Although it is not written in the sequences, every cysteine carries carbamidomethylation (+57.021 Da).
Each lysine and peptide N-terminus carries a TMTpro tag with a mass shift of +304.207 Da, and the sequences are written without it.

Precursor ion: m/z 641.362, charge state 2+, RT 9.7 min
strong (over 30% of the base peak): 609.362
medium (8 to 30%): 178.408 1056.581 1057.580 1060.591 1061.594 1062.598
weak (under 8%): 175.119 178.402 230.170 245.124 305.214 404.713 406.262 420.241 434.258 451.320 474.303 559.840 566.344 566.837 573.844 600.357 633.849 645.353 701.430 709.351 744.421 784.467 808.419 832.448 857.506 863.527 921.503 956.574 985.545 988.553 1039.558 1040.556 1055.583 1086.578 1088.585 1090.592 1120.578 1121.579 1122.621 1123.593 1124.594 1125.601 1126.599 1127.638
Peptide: EM[Oxidation]QVLVSR 90%
Modified residues: oxidation on M2
Molecular formula: C48[13C]7H97N13[15N]2O17S
Monoisotopic mass: 1280.7083 Da
Explained intensity: 47%
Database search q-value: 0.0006
Source protein: Bcl-2-like protein 1 (BCL2L1, Q07817)
Position in protein: 158-165
Measured neutral mass: 1280.709 Da
Fragment ions:
- 175.12: y1 +R
- 474.30: y4 +LVS
- 701.43: y6 +QV
- 434.26: b1 +E
- 709.35: b3 +M[Oxidation]Q
- 808.42: b4 +V
- 921.50: b5 +L
- 245.12: y2-NH3
- 784.47: y7-CH4SO
- 645.35: b3-CH4SO
- 744.42: b4-CH4SO
- 857.51: b5-CH4SO
- 956.57: b6-CH4SO
- 406.26: a1
- 609.36: precursor-CH4SO++
- 305.21: intact tag

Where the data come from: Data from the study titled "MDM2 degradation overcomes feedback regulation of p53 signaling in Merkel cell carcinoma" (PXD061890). Sample origin: Homo sapiens. Cleaved with trypsin. The measurements used Orbitrap Fusion Lumos as the mass spectrometer and HCD for fragmentation.